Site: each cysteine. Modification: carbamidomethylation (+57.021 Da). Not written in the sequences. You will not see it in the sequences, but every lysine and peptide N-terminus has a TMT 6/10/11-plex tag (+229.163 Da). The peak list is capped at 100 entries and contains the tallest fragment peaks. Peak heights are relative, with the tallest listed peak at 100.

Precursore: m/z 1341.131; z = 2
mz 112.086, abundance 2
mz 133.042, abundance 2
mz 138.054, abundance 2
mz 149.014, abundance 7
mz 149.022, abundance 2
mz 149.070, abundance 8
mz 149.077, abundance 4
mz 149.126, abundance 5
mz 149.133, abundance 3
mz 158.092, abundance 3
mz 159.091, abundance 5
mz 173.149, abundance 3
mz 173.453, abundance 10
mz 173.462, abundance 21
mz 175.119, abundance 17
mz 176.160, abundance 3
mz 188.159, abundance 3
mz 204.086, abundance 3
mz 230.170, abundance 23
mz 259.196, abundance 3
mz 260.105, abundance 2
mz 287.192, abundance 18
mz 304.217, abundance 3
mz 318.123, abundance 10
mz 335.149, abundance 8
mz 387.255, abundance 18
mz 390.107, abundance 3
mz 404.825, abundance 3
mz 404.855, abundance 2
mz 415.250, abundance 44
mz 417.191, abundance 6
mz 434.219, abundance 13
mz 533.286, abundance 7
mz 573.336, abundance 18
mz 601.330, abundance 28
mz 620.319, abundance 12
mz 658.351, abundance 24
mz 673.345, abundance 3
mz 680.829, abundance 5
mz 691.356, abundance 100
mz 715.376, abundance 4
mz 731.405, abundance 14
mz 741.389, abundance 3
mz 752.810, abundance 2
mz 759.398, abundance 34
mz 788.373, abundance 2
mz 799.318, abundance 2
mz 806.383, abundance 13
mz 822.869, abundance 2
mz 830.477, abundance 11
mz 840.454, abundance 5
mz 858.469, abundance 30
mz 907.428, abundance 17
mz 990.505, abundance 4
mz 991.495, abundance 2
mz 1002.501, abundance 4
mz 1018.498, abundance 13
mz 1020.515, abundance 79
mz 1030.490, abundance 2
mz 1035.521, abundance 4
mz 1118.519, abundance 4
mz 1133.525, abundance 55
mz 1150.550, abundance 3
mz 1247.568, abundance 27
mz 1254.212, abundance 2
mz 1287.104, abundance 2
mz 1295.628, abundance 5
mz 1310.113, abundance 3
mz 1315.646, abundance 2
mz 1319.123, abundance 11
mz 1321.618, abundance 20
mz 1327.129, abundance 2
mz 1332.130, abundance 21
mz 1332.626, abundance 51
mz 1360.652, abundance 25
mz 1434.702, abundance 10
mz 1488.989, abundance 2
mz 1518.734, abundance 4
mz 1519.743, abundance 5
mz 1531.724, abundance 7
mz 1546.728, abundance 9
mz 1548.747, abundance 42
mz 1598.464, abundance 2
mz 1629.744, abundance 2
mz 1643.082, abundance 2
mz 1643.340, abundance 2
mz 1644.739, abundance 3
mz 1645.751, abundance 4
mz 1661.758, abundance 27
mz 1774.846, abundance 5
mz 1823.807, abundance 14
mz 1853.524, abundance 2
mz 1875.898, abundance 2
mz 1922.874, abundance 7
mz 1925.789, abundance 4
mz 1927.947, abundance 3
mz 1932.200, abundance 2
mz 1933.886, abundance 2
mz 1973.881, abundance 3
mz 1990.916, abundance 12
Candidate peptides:
1) GQWGTVCDNLWDLTDASVVCR (firm, 99%)
Modified residues: only the fixed ones; Intensity explained: 85%; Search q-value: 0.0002; From protein: Galectin-3-binding protein (LGALS3BP, Q08380); Position in protein: 43-63; Species: Homo sapiens; Measured neutral mass: 2680.247 Da; Residues whose order the peaks leave open: none
Fragment matches: 175.119 [y1 +R], 335.149 [y2 +C], 434.219 [y3 +V], 533.286 [y4 +V], 620.319 [y5 +S], 691.356 [y6 +A], 806.383 [y7 +D], 907.428 [y8 +T], 1020.515 [y9 +L], 1321.618 [y11 +WD], 1434.702 [y12 +L], 1548.747 [y13 +N], 1823.807 [y15 +CD], 1922.874 [y16 +V], 287.192 [b1 +G], 415.250 [b2 +Q], 601.330 [b3 +W], 658.351 [b4 +G], 759.398 [b5 +T], 858.469 [b6 +V], 1018.498 [b7 +C], 1133.525 [b8 +D], 1247.568 [b9 +N], 1360.652 [b10 +L], 1546.728 [b11 +W], 1661.758 [b12 +D], 1774.846 [b13 +L], 1875.898 [b14 +T], 1990.916 [b15 +D], 158.092 [y1-NH3], 318.123 [y2-NH3], 417.191 [y3-NH3], 673.345 [y6-H2O], 788.373 [y7-H2O], 1002.501 [y9-H2O], 1118.519 [y10-NH3], 1531.724 [y13-NH3], 1645.751 [y14-H2O], 741.389 [b5-H2O], 840.454 [b6-H2O], 1644.739 [b12-NH3], 1973.881 [b15-NH3], 259.196 [a1], 387.255 [a2], 573.336 [a3], 731.405 [a5], 830.477 [a6], 990.505 [a7], 1518.734 [a11], 1332.130 [precursor-H2O 2+], 1332.626 [precursor-NH3 2+], 260.105 [internal VC], 390.107 [internal CDN], 112.086 [imm. R-NH3], 133.042 [imm. C(cam)], 159.091 [imm. W], 230.170 [tag ion], 1519.743 [a11 isotope]

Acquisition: Taxon: Homo sapiens. Sample conditions: material: sperm from semen; clinical group: normal. Digestion was done with trypsin. Instrument: Orbitrap Fusion; fragmentation: HCD.